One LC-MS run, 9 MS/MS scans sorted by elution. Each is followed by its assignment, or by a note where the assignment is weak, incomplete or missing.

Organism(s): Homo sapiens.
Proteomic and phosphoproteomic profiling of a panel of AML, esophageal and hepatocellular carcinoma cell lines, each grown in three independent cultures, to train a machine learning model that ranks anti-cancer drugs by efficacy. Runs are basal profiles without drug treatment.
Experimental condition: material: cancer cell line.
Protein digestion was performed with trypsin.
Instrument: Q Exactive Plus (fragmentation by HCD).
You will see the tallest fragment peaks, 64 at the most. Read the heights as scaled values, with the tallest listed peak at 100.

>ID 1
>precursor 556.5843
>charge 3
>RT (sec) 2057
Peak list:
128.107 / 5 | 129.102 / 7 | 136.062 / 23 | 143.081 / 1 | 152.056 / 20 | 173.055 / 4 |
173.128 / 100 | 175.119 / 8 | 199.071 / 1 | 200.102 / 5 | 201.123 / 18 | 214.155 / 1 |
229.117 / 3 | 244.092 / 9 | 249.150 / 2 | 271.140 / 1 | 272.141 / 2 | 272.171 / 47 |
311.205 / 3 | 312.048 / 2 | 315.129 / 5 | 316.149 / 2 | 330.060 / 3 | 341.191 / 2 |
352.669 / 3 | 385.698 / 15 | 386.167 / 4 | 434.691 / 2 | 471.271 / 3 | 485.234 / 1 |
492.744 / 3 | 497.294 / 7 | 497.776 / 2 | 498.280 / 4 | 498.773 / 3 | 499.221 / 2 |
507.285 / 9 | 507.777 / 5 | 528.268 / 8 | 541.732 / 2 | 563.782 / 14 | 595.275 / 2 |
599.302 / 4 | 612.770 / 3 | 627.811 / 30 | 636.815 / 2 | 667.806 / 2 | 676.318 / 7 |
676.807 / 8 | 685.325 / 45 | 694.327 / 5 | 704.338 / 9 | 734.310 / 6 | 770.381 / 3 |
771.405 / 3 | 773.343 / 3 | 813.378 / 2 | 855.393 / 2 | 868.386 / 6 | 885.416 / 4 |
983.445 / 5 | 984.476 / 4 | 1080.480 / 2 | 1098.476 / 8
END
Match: SLDGAAAVDSADRS(ph)PR
Confidence: 99%
Alternative assignments: -
Modifications: phosphorylation on S14
Elemental formula: C63H107N22O29P
Calculated monoisotopic mass: 1666.7312 Da
Share of listed intensity explained: 70%
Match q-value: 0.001
Neutral mass: 1666.731 Da
Fragment annotation: 175.119: y1 +R | 272.171: y2 +P | 595.275: y4 +RS(ph) | 434.691: y7^2 +SAD | 541.732: y9^2 +VD | 612.770: y11^2 +AA | 676.807: y13^2 +GA | 734.310: y14^2 +D | 201.123: b2 +SL | 316.149: b3 +D | 341.191: y3-H3PO4 | 497.294: y4-H3PO4 | 249.150: y4-H3PO4^2 | 770.381: y7-H3PO4 | 385.698: y7-H3PO4^2 | 885.416: y8-H3PO4 | 984.476: y9-H3PO4 | 492.744: y9-H3PO4^2 | 528.268: y10-H3PO4^2 | 563.782: y11-H3PO4^2 | 599.302: y12-H3PO4^2 | 627.811: y13-H3PO4^2 | 685.325: y14-H3PO4^2 | 173.128: a2 | 143.081: internal AA | 173.055: internal DG | 200.102: internal GAA | 229.117: internal LD | 244.092: internal DGA | 271.140: internal GAAA | 315.129: internal DGAA

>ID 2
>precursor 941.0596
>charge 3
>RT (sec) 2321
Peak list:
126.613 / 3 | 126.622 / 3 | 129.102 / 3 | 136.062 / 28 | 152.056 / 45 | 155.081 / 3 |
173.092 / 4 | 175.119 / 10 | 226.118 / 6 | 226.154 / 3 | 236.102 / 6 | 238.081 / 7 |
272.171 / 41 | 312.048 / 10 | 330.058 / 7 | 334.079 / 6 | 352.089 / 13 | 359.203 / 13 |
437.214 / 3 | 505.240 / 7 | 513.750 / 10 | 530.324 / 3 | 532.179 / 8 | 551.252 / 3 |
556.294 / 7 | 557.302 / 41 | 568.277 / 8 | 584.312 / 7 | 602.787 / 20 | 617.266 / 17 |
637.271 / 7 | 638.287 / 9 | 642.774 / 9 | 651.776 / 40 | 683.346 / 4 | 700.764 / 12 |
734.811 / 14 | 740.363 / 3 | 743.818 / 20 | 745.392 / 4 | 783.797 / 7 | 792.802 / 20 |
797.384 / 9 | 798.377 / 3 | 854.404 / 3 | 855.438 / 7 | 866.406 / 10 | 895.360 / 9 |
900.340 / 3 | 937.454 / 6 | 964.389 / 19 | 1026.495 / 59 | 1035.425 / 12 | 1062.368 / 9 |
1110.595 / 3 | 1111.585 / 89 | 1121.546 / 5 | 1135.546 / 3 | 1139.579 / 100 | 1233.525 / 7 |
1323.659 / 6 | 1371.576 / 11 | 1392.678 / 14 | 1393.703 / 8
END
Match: ATASPRPSSGNIPSS(ph)PTAS(ph)GGGS(ph)PTSPR
Confidence: 95%
Alternative assignments: -
Modifications: phosphorylation on S15, phosphorylation on S19 and phosphorylation on S23
Elemental formula: C105H176N35O50P3
Calculated monoisotopic mass: 2820.1518 Da
Share of listed intensity explained: 63%
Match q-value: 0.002
Neutral mass: 2820.157 Da
Fragment annotation: 175.119: y1 +R | 272.171: y2 +P | 359.203: y3 +S | 557.302: y5 +PT | 895.360: y9 | 1062.368: y10 +S(ph) | 173.092: b2 +AT | 584.312: b6 | 855.438: b9 +PSS | 1026.495: b11 +GN | 513.750: b11^2 | 1139.579: b12 +I | 1323.659: b14 +PS | 683.346: y7-H3PO4 | 740.363: y8-H3PO4 | 797.384: y9-H3PO4 | 964.389: y10-H3PO4 | 1035.425: y11-H3PO4 | 1233.525: y13-H3PO4 | 617.266: y13-H3PO4^2 | 700.764: y14-H3PO4^2 | 792.802: y16-H3PO4^2 | 155.081: b2-H2O | 226.118: b3-H2O | 505.240: b11-NH3^2 | 1392.678: b15-H3PO4 | 1111.585: a12 | 334.079: internal PSS(ph)-H2O | 352.089: internal PSS(ph)

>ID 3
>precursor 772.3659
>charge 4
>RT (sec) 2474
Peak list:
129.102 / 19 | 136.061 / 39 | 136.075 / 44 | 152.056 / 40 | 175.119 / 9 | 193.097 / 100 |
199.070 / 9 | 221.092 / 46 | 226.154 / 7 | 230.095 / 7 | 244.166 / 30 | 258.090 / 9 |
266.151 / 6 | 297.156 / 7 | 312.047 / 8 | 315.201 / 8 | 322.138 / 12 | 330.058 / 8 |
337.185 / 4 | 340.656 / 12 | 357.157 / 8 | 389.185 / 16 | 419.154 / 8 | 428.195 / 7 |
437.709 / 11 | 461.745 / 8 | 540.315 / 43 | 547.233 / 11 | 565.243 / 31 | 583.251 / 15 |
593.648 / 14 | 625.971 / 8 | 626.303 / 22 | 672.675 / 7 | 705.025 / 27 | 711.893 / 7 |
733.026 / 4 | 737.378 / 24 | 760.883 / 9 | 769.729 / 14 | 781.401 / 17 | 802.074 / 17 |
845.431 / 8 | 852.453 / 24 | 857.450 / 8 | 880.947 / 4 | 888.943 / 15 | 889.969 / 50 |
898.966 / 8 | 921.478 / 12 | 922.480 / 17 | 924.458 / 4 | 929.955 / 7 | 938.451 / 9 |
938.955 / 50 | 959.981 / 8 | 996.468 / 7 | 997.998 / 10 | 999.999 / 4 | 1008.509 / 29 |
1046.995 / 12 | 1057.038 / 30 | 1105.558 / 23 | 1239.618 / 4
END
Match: ST(ph)PPSMPPPPPAASQGATRPPSFTPHTHR via the M+2 peak
Confidence: 45%
Alternative assignments: S(ph)TPPSMPPPPPAASQGATRPPSFTPHTHR via the M+2 peak (30%); STPPS(ph)MPPPPPAASQGATRPPSFTPHTHR via the M+2 peak (15%)
The site of the modification is ambiguous.
Neutral mass: 3085.434 Da (M+2 peak)
Fragment annotation, taking the likeliest candidate: 175.119: y1 +R | 781.401: y14^2 | 845.431: y15^2 +Q | 888.943: y16^2 +S | 924.458: y17^2 +A | 959.981: y18^2 +A | 1008.509: y19^2 +P | 672.675: y19^3 | 1057.038: y20^2 +P | 705.025: y20^3 | 1105.558: y21^2 +P | 737.378: y21^3 | 769.729: y22^3 +P | 802.074: y23^3 +P | 999.999: y19-NH3^2 | 583.251: b6-H3PO4 | 266.151: internal PPA | 337.185: internal PPAA

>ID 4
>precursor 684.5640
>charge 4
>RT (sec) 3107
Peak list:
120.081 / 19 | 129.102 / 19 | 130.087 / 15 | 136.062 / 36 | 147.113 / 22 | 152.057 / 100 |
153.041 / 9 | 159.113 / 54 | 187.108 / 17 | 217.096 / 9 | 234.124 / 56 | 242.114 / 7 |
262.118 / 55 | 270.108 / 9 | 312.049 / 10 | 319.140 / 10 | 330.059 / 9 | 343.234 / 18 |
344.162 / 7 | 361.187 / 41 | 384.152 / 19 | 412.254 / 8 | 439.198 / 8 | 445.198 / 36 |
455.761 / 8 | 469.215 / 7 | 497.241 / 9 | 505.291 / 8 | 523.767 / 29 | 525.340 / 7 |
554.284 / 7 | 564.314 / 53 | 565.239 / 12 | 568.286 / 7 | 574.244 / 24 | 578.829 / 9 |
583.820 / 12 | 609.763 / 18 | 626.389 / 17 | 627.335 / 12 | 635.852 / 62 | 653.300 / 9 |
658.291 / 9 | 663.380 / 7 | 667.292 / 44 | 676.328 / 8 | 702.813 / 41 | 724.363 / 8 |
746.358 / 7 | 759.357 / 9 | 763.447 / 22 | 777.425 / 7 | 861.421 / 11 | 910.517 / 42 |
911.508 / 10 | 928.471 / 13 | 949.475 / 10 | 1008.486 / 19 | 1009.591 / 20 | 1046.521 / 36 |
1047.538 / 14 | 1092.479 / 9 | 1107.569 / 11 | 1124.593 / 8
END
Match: none found
Neutral mass: 2734.227 Da

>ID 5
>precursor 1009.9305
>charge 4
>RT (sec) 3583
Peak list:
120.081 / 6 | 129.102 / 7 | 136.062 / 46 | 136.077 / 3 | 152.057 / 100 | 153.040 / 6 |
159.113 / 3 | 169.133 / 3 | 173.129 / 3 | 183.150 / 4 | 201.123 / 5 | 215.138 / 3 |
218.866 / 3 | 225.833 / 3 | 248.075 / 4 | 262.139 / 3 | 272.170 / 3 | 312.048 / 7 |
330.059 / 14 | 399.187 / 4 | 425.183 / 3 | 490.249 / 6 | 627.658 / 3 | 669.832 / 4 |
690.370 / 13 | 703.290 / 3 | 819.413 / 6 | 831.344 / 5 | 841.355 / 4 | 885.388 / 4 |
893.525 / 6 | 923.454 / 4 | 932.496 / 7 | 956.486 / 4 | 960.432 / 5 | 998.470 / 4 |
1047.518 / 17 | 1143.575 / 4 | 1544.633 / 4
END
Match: SKDQEDGALFGS(ph)DTEGDPEKAEDDEEIDLESIDIDK via the M+2 peak
Confidence: 40%
Alternative assignments: SKDQEDGALFGSDT(ph)EGDPEKAEDDEEIDLESIDIDK via the M+2 peak (20%)
The site of the modification is ambiguous.
Neutral mass: 4035.693 Da (M+2 peak)
Fragment annotation, taking the likeliest candidate: 262.139: y2 +DK | 490.249: y4 +DI | 690.370: y6 +SI | 819.413: y7 +E | 932.496: y8 +L | 1047.518: y9 +D | 703.290: b6 | 831.344: b8 +GA | 129.102: y1-H2O | 1143.575: y10-NH3 | 120.081: immonium F

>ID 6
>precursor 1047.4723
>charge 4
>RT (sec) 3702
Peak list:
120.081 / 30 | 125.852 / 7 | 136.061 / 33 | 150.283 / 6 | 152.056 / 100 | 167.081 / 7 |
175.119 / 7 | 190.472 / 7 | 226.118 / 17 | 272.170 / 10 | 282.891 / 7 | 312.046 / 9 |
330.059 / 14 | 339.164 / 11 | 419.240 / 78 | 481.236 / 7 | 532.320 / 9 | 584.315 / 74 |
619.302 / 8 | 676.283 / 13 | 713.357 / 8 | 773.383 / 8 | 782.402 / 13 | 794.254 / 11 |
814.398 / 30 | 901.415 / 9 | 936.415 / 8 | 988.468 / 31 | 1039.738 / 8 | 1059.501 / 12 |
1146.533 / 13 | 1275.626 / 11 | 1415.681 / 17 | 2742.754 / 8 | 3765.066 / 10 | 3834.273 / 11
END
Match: VPPSS(ph)PATQVC(cam)FEEPQPSTSTSDLFPTASASSTEPSPAGR via the M+2 peak
Confidence: 30%
Alternative assignments: VPPS(ph)SPATQVC(cam)FEEPQPSTSTSDLFPTASASSTEPSPAGR via the M+2 peak (5%)
The site of the modification is ambiguous.
Neutral mass: 4185.860 Da (M+2 peak)
Fragment annotation, taking the likeliest candidate: 175.119: y1 +R | 584.315: y6 | 713.357: y7 +E | 814.398: y8 +T | 988.468: y10 +SS | 1059.501: y11 +A | 1146.533: y12 +S | 1415.681: y15 +PTA | 226.118: internal PAG | 120.081: immonium F

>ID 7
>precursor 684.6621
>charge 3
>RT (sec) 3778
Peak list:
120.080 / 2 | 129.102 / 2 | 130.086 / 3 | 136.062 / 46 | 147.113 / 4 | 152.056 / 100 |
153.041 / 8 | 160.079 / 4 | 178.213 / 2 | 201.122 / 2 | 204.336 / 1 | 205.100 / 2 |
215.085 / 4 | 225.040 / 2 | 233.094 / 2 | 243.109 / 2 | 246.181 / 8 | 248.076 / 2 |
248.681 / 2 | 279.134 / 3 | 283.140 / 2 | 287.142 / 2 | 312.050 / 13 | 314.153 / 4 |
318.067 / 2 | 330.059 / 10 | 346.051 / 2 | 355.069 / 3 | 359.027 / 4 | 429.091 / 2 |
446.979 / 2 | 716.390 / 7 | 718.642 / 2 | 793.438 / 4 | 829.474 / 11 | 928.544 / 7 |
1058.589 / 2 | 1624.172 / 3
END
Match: MTVVDS(ph)PGQEVLNQLDVK
Confidence: 90%
Alternative assignments: -
Modifications: phosphorylation on S6
Elemental formula: C84H143N22O33PS
Calculated monoisotopic mass: 2050.9646 Da
Share of listed intensity explained: 19%
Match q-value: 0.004
Neutral mass: 2050.964 Da
Specificity: one end was not made by the enzyme
Fragment annotation: 147.113: y1 +K | 246.181: y2 +V | 716.390: y6 | 829.474: y7 +L | 928.544: y8 +V | 233.094: b2 +MT | 129.102: y1-H2O | 130.086: y1-NH3 | 215.085: b2-H2O | 314.153: b3-H2O | 205.100: a2

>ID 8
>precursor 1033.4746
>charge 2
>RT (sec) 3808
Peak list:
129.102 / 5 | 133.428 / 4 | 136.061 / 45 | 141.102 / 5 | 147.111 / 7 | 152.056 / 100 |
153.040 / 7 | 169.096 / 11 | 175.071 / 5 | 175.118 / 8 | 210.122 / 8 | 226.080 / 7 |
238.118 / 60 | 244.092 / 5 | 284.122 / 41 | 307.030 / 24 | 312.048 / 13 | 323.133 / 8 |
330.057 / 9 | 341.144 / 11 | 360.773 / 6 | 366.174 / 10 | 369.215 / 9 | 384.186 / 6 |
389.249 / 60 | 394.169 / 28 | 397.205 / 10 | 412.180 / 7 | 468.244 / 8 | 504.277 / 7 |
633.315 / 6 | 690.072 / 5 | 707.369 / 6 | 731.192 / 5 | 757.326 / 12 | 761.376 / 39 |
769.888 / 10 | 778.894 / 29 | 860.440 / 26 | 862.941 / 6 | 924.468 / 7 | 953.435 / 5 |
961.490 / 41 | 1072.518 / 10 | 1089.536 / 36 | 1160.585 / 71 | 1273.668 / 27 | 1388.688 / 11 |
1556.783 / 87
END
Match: SSS(ph)PAPADIAQTVQEDLRT
Confidence: 90%
Alternative assignments: -
Modifications: phosphorylation on S3
Elemental formula: C82H137N24O36P
Calculated monoisotopic mass: 2064.9365 Da
Share of listed intensity explained: 59%
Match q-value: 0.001
Neutral mass: 2064.935 Da
Specificity: one end was not made by the enzyme
Fragment annotation: 389.249: y3 +LRT | 504.277: y4 +D | 633.315: y5 +E | 761.376: y6 +Q | 860.440: y7 +V | 961.490: y8 +T | 1089.536: y9 +Q | 1160.585: y10 +A | 1273.668: y11 +I | 1388.688: y12 +D | 1556.783: y14 +PA | 778.894: y14^2 | 862.941: y16^2 +PA | 175.071: b2 +SS | 1072.518: y9-NH3 | 769.888: y14-H2O^2 | 244.092: b3-H3PO4 | 341.144: b4-H3PO4 | 412.180: b5-H3PO4 | 141.102: internal PA-CO | 169.096: internal PA | 284.122: internal PAD | 397.205: internal PADI | 468.244: internal PADIA

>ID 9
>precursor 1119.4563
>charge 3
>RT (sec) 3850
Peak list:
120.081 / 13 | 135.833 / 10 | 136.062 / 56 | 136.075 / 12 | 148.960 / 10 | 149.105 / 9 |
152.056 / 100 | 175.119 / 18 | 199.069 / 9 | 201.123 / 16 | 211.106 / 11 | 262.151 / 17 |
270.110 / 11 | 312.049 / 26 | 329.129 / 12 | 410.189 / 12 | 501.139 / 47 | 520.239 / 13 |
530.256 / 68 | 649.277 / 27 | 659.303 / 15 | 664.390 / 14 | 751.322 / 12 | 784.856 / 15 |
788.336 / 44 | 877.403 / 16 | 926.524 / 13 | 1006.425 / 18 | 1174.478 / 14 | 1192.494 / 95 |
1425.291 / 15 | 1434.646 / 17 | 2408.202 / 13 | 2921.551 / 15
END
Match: SIS(ph)GSTYTPSEAGN(deam)ELDMELGEEEVEEESR via the M+1 peak
Confidence: 70%
Alternative assignments: SISGSTYT(ph)PSEAGNELDMELGEEEVEEESR via the M+2 peak (5%)
Neutral mass: 3355.347 Da (M+1 peak)
Fragment annotation, taking the likeliest candidate: 175.119: y1 +R | 262.151: y2 +S | 520.239: y4 +EE | 649.277: y5 +E | 877.403: y7 +EV | 1006.425: y8 +E | 1192.494: y10 +GE | 1434.646: y12 +EL | 201.123: b2 +SI | 1174.478: y10-H2O | 136.075: immonium Y